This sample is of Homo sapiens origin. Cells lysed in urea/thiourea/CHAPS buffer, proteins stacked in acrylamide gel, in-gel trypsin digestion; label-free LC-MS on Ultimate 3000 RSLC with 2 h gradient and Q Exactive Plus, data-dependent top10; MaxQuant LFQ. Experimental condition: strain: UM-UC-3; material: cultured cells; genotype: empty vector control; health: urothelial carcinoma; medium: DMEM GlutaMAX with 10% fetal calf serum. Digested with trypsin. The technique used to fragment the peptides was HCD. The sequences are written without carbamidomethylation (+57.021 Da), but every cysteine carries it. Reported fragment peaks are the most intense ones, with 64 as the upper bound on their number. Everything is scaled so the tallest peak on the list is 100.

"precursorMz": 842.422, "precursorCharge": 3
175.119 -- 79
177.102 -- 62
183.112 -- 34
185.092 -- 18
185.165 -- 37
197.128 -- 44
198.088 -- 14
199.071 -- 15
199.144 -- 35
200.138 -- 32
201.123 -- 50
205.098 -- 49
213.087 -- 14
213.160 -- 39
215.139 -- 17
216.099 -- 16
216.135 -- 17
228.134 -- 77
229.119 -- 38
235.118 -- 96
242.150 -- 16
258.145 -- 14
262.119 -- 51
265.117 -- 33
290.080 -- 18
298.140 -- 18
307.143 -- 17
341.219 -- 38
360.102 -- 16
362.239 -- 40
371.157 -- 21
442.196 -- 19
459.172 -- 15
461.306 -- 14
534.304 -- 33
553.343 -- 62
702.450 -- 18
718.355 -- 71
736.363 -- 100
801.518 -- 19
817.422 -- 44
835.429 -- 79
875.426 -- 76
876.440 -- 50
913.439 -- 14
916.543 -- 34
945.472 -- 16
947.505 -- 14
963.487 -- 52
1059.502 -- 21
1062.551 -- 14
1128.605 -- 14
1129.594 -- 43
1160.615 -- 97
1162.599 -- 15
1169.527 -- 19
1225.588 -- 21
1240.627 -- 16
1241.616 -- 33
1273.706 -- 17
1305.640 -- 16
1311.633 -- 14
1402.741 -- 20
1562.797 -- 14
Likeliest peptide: HPSVESVVQCEIDEDVIQVSKK
Estimated confidence: 99%
Next best: -
Mods: only the fixed ones
Molecular formula: C107H177N29O39S
Theoretical neutral mass: 2524.2479 Da
Intensity explained: 36%
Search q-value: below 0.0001
From protein: Spermidine synthase (SRM, P19623)
Residues: 114-135
Order taken from the database: H1-P2, S3-V7, D13-E14, I17-Q18, S20-K22
Assigned peaks:
ion	m/z
b2	235.12
int. VIQ	341.22
int. DED	360.10
y3	362.24
int. DEDV	459.17
y4	461.31
y6	702.45
b7-H2O	718.36
b7	736.36
y7	801.52
b8-H2O	817.42
b8	835.43
y8	916.54
b9-H2O	945.47
b9	963.49
y10	1160.62
y11	1273.71
y12	1402.74